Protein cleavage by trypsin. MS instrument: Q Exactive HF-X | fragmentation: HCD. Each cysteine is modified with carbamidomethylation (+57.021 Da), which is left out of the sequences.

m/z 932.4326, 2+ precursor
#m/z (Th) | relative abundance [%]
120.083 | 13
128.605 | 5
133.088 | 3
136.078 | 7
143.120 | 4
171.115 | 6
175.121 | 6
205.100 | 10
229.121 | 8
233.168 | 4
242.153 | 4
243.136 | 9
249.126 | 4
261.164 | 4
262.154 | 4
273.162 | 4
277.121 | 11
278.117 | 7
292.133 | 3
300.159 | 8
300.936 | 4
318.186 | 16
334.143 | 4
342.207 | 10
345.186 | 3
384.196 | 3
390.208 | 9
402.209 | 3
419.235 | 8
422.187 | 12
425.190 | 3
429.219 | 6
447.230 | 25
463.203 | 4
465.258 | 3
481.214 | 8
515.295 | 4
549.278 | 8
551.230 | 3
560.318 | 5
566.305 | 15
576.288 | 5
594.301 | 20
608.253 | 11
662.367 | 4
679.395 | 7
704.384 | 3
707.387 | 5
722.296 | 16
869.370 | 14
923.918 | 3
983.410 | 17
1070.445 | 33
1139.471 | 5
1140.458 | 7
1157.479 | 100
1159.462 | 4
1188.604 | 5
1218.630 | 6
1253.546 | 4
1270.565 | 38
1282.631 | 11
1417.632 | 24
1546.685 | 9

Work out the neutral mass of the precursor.
1862.851 Da, calculated as (m/z − 1.00728) × 2.

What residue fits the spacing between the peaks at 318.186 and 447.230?
Gap: 129.044 | Match: glutamate (E) | Residue mass: 129.043

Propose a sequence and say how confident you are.
1. FGIEFISSNFNGECSR - very high, 99%

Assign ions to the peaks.
120.083 [imm. F], 143.120 [int(GI-CO)], 171.115 [int(GI)], 175.121 [y1], 205.100 [b2], 233.168 [int(FI-CO)], 243.136 [int(IE)], 249.126 [int(EF-CO)], 261.164 [int(FI)], 262.154 [y2], 277.121 [int(EF)], 300.159 [int(GIE)], 318.186 [b3], 390.208 [int(IEF)], 419.235 [a4], 422.187 [y3], 429.219 [b4-H2O], 447.230 [b4], 463.203 [int(SNFN)], 551.230 [y4], 566.305 [a5], 576.288 [b5-H2O], 594.301 [b5], 608.253 [y5], 679.395 [a6], 707.387 [b6], 722.296 [y6], 869.370 [y7], 923.918 [parent-NH3^2], 983.410 [y8], 1070.445 [y9], 1139.471 [y10-H2O], 1140.458 [y10-NH3], 1157.479 [y10], 1253.546 [y11-NH3], 1270.565 [y11], 1417.632 [y12], 1546.685 [y13]

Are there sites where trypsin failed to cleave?
It has none.

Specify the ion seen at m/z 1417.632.
The peak at m/z 1417.632 comes from y12, that is, the last 12 residues (FISSNFNGECSR), charge 1+.

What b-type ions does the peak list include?
b2, b3, b4, b5 and b6.

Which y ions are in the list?
y1, y2, y3, y4, y5, y6, y7, y8, y9, y10, y11, y12 and y13.